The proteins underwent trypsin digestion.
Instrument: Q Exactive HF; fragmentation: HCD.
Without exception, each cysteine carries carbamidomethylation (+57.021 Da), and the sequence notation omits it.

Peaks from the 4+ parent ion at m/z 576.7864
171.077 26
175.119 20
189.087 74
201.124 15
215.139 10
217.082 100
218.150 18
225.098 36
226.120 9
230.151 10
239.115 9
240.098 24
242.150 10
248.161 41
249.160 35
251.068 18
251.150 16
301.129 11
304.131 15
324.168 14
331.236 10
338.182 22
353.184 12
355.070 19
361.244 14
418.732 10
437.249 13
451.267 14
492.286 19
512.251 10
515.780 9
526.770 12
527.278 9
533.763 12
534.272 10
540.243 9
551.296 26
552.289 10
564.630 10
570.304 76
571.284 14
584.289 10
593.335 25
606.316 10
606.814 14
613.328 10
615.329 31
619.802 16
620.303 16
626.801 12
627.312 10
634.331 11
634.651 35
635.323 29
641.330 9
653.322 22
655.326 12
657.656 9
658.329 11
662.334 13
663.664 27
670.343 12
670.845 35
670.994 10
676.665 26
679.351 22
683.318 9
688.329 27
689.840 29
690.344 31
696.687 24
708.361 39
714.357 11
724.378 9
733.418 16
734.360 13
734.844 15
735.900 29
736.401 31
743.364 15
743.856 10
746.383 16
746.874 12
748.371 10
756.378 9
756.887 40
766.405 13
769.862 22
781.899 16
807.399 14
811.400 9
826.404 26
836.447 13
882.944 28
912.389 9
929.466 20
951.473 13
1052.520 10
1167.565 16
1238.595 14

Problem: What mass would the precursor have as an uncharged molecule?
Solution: M = (m/z − 1.00728) × 4 = 2303.116 Da.

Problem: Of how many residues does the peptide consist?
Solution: A total of 20 residues.

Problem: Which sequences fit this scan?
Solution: SEVSHLIYHADTDKDTMLTK
Match probability: 99%
Runners-up: n/a

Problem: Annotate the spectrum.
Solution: b2+ (217.082), a2+ (189.087), y2+ (248.161), y6+ (708.361), SH internal (225.098), y16+++ (634.651), y6-H2O+ (690.344), b6-H2O+ (635.323), y15++ (882.944), y12++ (688.329), y17+++ (663.664), y14++ (826.404), y5+ (593.335), y18+++ (696.687), SHL internal (338.182), b6+ (653.322), y13++ (769.862), b8+ (929.466), y4+ (492.286), y10+ (1167.565), HL internal (251.150), y11++ isotope (620.303), y11++ (619.802), b13++ (734.844), VSH internal (324.168), y3+ (361.244), y11+ (1238.595), SHLI internal (451.267), b7+ (766.405), VSHL internal (437.249), y7+ (836.447), y8+ (951.473), y9++ (526.770), b11++ (626.801), b9++ (533.763), YH internal (301.129), y10++ (584.289), y2-H2O+ (230.151), LT internal (215.139), y9+ (1052.520), y7++ (418.732), b5+ (540.243)